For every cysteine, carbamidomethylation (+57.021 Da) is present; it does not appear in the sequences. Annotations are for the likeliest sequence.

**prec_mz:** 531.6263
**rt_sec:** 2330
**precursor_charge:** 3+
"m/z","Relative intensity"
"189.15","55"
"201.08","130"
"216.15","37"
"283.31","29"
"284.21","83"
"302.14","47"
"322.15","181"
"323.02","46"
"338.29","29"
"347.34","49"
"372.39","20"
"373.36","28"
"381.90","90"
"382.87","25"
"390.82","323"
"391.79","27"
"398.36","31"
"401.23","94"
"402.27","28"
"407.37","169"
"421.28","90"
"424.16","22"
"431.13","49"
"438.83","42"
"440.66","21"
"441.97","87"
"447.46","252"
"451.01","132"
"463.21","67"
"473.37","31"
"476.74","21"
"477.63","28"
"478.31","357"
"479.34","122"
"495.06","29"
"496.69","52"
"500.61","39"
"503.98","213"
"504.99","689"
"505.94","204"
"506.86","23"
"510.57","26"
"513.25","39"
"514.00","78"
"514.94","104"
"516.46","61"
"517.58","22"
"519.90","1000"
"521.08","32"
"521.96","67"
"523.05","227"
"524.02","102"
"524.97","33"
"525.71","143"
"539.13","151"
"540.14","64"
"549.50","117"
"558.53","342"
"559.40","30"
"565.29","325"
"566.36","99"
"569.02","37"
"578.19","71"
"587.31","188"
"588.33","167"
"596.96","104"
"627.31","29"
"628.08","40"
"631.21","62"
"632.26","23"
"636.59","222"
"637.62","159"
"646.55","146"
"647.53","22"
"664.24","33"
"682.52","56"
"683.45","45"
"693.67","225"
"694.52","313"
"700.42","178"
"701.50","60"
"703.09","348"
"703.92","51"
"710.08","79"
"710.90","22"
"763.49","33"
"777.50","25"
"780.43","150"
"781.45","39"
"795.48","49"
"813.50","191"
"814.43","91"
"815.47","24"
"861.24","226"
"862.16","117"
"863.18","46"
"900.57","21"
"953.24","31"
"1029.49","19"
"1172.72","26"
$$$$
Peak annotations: 322.15 = y2 | 421.28 = y3 | 478.31 = y4 | 565.29 = y5 | 780.43 = y7 | 390.82 = y7^2+ | 447.46 = y8^2+ | 503.98 = y9^2+ | 596.96 = y11^2+ | 646.55 = y12^2+ | 703.09 = y13^2+ | 189.15 = b2 | 302.14 = b3 | 401.23 = b4 | 587.31 = b6 | 700.42 = b7 | 813.50 = b8 | 407.37 = b8^2+ | 900.57 = b9 | 451.01 = b9^2+ | 514.94 = b10^2+ | 558.53 = b11^2+ | 1172.72 = b12 | 636.59 = b13^2+ | 381.90 = y7-H2O^2+ | 284.21 = b3-H2O | 795.48 = b8-H2O | 441.97 = b9-H2O^2+ | 549.50 = b11-H2O^2+ | 525.71 = precursor-H2O^3+ | 402.27 = b4 isotope | 479.34 = y4 isotope | 566.36 = y5 isotope | 701.50 = b7 isotope | 781.45 = y7 isotope | 814.43 = b8 isotope
Putative peptide: STLVDALLSQSGVFR
ID confidence: confident
Alternative assignments: n/a
Theoretical neutral mass: 1591.8570 Da | Matched intensity: 48% | Bonds covered: 11 of 14

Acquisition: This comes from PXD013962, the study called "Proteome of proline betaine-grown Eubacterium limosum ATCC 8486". The sample analysed here came from Eubacterium limosum. Recorded for this sample: strain: ATCC 8486; material: cells; medium: defined medium with 50 mM proline betaine; treatment: growth substrate proline betaine. For digestion, trypsin was used. Spectra were acquired on Orbitrap Fusion. Expect fragment mass errors of up to 0.5 m/z.